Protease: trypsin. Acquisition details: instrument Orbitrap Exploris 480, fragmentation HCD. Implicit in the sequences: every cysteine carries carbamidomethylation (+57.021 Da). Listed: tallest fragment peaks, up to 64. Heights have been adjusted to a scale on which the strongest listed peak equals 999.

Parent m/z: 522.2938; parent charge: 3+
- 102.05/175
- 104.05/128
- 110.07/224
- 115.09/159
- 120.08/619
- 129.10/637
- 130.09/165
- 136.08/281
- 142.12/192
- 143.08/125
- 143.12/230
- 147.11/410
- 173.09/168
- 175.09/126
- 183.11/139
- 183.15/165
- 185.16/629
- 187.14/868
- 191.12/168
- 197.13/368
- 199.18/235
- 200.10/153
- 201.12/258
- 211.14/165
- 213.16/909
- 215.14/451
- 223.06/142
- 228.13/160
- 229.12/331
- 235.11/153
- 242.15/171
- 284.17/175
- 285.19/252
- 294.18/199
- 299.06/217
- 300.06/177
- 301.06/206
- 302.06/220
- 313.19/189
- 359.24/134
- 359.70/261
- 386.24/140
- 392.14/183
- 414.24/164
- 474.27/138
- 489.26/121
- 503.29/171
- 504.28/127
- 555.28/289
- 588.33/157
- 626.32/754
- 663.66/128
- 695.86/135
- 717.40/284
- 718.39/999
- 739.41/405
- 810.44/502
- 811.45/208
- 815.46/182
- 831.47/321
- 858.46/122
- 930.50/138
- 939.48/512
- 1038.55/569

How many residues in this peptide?
Number of residues: 16.

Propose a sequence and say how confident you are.
ITAAGIVEAIAAAEHK (confidence 99%)

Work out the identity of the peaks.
{"immonium E": 102.05, "immonium H": 110.07, "y1-H2O": 129.10, "y1-NH3": 130.09, "y1": 147.11, "a2": 187.14, "b2-H2O": 197.13, "int(AAG)": 200.10, "b2": 215.14, "int(AGI)": 242.15, "y2": 284.17, "int(AAGI)": 313.19, "b5": 414.24, "y5": 555.28, "y6": 626.32, "y15-H2O 2+": 717.40, "y7": 739.41, "y8": 810.44, "y9": 939.48, "y10": 1038.55}

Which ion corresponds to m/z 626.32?
The peak at m/z 626.32 is y6: the last 6 residues (AAAEHK), charge 1+.

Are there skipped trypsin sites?
Count: 0.

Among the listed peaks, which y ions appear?
y1, y2, y5, y6, y7, y8, y9 and y10.